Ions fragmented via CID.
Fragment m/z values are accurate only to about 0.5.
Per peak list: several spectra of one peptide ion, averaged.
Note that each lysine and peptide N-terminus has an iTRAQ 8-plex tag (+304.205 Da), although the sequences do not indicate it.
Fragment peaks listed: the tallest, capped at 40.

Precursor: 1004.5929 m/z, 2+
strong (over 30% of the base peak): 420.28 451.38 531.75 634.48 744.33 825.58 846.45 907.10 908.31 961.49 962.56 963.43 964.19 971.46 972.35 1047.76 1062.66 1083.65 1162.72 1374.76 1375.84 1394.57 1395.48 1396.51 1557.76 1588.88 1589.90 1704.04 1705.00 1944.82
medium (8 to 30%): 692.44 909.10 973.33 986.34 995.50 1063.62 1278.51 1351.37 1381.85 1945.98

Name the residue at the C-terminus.
K (lysine).

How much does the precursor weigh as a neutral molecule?
2007.171 Da, from (m/z − 1.00728) × 2.

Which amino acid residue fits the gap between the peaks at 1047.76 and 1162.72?
That is a gap of 114.96, so it matches aspartate (D) (residue mass 115.03).

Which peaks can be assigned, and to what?
1374.76 y10
961.49 b6
451.38 y1
1047.76 y7
1588.88 y12
1375.84 y10 M+1
420.28 b1
1589.90 y12 M+1
1557.76 b12
846.45 b5
962.56 b6 M+1
634.48 b3
744.33 y11^2
1162.72 y8
995.50 parent-18^2

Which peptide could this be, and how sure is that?
DTLPDDLLASVLK - 99%